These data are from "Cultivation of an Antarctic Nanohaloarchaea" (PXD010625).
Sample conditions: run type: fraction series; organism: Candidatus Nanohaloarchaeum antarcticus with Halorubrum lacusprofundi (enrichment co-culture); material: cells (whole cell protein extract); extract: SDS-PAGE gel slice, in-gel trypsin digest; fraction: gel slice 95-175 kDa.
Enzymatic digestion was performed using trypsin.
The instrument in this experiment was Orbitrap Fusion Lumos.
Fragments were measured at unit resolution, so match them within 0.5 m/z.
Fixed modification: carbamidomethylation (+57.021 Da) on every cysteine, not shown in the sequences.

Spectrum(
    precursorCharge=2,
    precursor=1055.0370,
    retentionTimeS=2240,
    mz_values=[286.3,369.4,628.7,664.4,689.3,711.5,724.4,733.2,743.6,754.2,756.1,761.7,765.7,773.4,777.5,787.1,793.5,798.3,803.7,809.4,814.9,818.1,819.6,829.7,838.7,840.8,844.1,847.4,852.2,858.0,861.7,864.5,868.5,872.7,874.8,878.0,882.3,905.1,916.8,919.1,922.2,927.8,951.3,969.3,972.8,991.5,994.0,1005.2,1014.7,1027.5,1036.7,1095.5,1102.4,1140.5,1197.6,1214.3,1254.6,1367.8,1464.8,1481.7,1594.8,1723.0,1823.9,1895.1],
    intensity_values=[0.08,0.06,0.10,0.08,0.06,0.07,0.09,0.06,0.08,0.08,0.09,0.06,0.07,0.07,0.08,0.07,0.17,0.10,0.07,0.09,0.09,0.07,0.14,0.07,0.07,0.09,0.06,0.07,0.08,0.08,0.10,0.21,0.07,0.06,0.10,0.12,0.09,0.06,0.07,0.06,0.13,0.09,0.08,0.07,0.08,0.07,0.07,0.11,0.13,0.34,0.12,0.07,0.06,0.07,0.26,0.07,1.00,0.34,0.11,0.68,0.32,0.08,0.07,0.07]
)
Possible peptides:
* TLATQLNLGGLYAEEVCTR (confidence 0.99)
Mods: only the fixed ones | Molecular formula: C90H149N25O31S | Monoisotopic mass: 2108.0572 Da | Intensity explained: 54% | Backbone bonds with an ion: 13 of 18 | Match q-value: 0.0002
Peak assignments: 1254.6 [y11], 1481.7 [y13], 1027.5 [y8], 1367.8 [y12], 1594.8 [y14], 1197.6 [y10], 864.5 [y7], 793.5 [y6], 1464.8 [y13-NH3], 798.3 [y14++], 724.4 [b7-H2O], 664.4 [y5], 1723.0 [y15], 286.3 [b3], 1140.5 [y9], 1823.9 [y16], 847.4 [y7-NH3], 1895.1 [y17], 838.7 [b8-NH3], 369.4 [b4-H2O]